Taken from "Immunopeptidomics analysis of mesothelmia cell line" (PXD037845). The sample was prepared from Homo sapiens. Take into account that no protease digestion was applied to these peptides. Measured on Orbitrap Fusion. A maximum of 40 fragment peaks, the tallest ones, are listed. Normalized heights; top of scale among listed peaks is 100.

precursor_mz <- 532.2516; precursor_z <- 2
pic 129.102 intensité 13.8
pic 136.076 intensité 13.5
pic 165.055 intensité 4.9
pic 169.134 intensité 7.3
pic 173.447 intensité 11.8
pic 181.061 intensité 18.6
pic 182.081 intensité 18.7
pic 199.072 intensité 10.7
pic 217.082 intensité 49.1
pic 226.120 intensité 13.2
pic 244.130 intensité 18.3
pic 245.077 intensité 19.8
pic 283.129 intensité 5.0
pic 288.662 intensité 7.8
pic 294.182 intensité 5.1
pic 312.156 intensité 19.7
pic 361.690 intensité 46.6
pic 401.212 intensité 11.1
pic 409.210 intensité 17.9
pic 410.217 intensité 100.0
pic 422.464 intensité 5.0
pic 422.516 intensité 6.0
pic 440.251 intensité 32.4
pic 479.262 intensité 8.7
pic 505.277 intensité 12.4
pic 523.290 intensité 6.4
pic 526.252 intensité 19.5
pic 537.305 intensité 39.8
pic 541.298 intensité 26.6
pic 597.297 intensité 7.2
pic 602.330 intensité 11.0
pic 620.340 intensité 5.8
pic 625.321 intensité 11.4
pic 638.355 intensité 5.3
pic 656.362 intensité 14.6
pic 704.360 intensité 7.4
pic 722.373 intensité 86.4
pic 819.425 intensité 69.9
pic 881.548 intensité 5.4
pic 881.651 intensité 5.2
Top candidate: DEPPVDKTY
Probability: 0.99
Also possible: none close
Elemental formula: C47H70N10O18; Theoretical neutral mass: 1062.4870 Da; Precursor mass error: +1.6 ppm; Explained intensity: 78%; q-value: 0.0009
Peak identities: immonium Y at 136.076, y1 at 182.081, a2 at 217.082, internal DK at 244.130, b2 at 245.077, y2 at 283.129, internal PPV at 294.182, internal PVD at 312.156, y6^2 at 361.690, y7-18^2 at 401.212, internal PPVD at 409.210, y7^2 at 410.217, internal PVDK at 440.251, y4 at 526.252, internal PPVDK at 537.305, internal PVDKT at 541.298, y5 at 625.321, internal PPVDKT at 638.355, y6-18 at 704.360, y6 at 722.373, y7 at 819.425